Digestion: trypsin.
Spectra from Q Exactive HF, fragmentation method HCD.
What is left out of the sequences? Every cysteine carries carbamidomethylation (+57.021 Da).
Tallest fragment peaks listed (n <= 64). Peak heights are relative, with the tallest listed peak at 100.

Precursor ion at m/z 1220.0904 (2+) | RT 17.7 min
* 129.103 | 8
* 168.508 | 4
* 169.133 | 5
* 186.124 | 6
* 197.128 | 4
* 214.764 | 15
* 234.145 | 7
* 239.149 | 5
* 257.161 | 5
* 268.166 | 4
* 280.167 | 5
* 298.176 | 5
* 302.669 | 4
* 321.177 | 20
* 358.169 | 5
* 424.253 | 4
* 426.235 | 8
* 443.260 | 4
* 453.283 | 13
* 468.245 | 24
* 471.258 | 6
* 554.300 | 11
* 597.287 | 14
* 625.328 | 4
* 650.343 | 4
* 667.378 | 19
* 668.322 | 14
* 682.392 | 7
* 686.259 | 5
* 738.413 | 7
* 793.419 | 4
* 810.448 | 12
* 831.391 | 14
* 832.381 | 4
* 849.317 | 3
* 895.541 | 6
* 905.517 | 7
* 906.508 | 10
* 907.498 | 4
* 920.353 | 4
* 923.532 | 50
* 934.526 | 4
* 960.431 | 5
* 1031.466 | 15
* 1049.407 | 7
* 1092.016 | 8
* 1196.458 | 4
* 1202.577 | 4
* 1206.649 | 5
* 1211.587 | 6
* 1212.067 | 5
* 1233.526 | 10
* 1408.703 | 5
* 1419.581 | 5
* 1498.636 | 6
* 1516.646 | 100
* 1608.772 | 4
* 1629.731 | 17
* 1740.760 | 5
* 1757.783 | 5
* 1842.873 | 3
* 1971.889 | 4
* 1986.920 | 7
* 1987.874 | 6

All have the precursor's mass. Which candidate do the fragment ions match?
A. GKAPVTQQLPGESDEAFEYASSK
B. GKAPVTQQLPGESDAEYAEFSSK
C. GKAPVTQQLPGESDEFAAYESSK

The answer is B, GKAPVTQQLPGESDAEYAEFSSK. Count of matched b and y ions: 20 for A, 24 for B and 18 for C.

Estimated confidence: 99%
Fragment assignments:
m/z 129.103: y(1)-H2O
m/z 169.133: internal PV-CO
m/z 186.124: b(2)
m/z 197.128: internal PV
m/z 234.145: y(2)
m/z 239.149: b(3)-H2O
m/z 257.161: b(3)
m/z 268.166: internal APV
m/z 280.167: internal PVT-H2O
m/z 298.176: internal PVT
m/z 321.177: y(3)
m/z 358.169: internal TQQ
m/z 426.235: internal PVTQ
m/z 453.283: b(5)
m/z 468.245: y(4)
m/z 471.258: internal TQQL
m/z 597.287: y(5)
m/z 667.378: internal PVTQQL
m/z 668.322: y(6)
m/z 682.392: b(7)
m/z 793.419: b(8)-NH3
m/z 810.448: b(8)
m/z 831.391: y(7)
m/z 895.541: a(9)
m/z 905.517: b(9)-H2O
m/z 906.508: b(9)-NH3
m/z 923.532: b(9)
m/z 960.431: y(8)
m/z 1031.466: y(9)
m/z 1092.016: y(20)²⁺
m/z 1206.649: b(12)
m/z 1233.526: y(11)
m/z 1408.703: b(14)
m/z 1419.581: y(13)
m/z 1498.636: y(14)-H2O
m/z 1516.646: y(14)
m/z 1608.772: b(16)
m/z 1629.731: y(15)
m/z 1740.760: y(16)-NH3
m/z 1757.783: y(16)
m/z 1842.873: b(18)